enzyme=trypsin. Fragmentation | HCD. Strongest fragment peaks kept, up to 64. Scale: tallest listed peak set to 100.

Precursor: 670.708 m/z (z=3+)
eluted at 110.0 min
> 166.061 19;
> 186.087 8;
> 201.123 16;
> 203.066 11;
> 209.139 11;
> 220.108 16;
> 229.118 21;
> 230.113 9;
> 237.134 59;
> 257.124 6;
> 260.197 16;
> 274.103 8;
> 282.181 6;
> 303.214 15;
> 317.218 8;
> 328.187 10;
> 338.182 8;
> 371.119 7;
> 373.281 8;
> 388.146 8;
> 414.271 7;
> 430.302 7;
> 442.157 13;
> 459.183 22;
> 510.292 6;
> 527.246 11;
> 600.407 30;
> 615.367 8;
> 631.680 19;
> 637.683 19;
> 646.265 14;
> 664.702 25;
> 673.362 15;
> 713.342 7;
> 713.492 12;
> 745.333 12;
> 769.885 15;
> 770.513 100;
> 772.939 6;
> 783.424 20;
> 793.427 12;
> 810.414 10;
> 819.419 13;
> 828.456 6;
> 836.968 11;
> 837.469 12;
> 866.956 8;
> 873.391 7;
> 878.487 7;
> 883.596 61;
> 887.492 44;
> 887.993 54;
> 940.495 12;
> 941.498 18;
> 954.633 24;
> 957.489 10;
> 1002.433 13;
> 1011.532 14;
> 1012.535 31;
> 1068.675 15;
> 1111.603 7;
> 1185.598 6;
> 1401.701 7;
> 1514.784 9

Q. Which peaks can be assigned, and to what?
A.
a2+ 209.139
b2+ 237.134
y2+ 260.197
internal DIV 328.187
b3+ 338.182
y3+ 373.281
y10++ 615.367
y16+++ 637.683
precursor-H2O+++ 664.702
b12++ 713.342
b13++ 769.885
y13++ 772.939
b14-H2O++ 810.414
b14++ 819.419
y14-NH3++ 828.456
y14++ 836.968
y14++ M+1 837.469
b15-H2O++ 866.956
y15-H2O++ 878.487
y15++ 887.492
y15++ M+1 887.993

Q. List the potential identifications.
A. VHTQLSDEMIRDIVLLK
How sure: 0.99